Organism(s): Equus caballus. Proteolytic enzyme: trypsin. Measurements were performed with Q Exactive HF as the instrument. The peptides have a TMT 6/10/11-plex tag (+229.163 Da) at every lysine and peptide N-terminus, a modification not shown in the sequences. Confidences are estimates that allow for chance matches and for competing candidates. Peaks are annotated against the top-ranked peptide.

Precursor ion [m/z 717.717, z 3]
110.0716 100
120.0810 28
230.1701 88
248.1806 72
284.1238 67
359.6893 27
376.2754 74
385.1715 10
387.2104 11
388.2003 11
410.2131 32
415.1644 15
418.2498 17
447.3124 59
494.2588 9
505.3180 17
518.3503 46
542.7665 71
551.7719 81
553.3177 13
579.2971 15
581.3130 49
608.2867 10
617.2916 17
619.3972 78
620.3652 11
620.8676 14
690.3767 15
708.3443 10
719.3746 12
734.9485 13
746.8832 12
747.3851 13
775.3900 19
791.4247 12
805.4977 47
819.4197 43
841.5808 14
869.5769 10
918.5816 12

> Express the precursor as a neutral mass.
2150.129 Da, where the mass equals 3 times (m/z − 1.00728).

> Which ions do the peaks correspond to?
* 376.2754 = y1 +K
* 447.3124 = y2 +A
* 518.3503 = y3 +A
* 619.3972 = y4 +T
* 805.4977 = y6 +SV
* 918.5816 = y7 +L
* 418.2498 = b2 +TS
* 581.3130 = b3 +Y
* 359.6893 = b4^2+ +H
* 819.4197 = b5 +T
* 410.2131 = b5^2+
* 494.2588 = b7^2+ +PA
* 551.7719 = b8^2+ +D
* 617.2916 = b9^2+ +M
* 542.7665 = b8-H2O^2+
* 608.2867 = b9-H2O^2+
* 708.3443 = b11-H2O^2+
* 553.3177 = a3
* 791.4247 = a5
* 284.1238 = int. PAD
* 385.1715 = int. TPAD
* 415.1644 = int. PADM
* 110.0716 = immonium H
* 230.1701 = cleaved tag

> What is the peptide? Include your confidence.
#1 TSYHTPADMLSVTAAK [0.99]

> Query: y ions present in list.
y1, y2, y3, y4, y6 and y7.